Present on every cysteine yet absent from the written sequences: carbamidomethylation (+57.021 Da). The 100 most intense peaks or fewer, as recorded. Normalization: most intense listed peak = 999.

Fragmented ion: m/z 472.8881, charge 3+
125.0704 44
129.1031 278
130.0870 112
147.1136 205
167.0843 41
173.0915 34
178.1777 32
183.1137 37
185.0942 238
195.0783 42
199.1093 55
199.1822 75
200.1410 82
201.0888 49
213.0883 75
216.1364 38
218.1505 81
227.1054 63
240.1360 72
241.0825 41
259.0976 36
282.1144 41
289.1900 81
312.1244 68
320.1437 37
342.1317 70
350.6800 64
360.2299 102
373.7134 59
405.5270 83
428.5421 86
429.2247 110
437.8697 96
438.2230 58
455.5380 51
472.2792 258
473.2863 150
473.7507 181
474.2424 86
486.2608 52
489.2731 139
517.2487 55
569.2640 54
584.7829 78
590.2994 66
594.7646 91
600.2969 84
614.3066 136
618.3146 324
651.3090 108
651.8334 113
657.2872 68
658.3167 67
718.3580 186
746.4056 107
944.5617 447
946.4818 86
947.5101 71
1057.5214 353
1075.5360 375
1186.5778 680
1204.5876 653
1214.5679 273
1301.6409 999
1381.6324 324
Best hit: DPEEAEKEEAAAK
Match probability: 99%
Lower-ranked matches: none
Theoretical neutral mass: 1415.6416 Da; Precursor mass error: +0.6 ppm; Explained intensity: 61%; Measured neutral mass: 1415.642 Da
Ions assigned: y_12 = 1301.6409; y_11-H2O = 1186.5778; y_11 = 1204.5876; y_10 = 1075.5360; y_10-H2O = 1057.5214; y_6 = 618.3146; y_1-H2O = 129.1031; a_2 = 185.0942; y_1 = 147.1136; y_5 = 489.2731; y_1-NH3 = 130.0870; y_8-H2O++ = 429.2247; y_12++ = 651.3090; y_7 = 746.4056; y_4 = 360.2299; y_9 = 946.4818; y_6-H2O = 600.2969; y_2-H2O = 200.1410; y_3 = 289.1900; y_2 = 218.1505; b_2 = 213.0883; b_3 = 342.1317; internal PE = 227.1054; y_7++ = 373.7134; y_8++ = 438.2230; internal PE-CO = 199.1093; internal EA = 201.0888; b_2-H2O = 195.0783; internal EA-CO = 173.0915

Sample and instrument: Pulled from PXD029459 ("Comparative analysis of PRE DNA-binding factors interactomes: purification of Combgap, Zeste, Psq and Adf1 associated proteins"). The biological material was derived from Drosophila melanogaster. Sample conditions: strain: S2 cells; material: nuclear extract; extract: immunoprecipitation eluate. Cleavage enzyme: trypsin. The mass spectrometer was Orbitrap Fusion Lumos.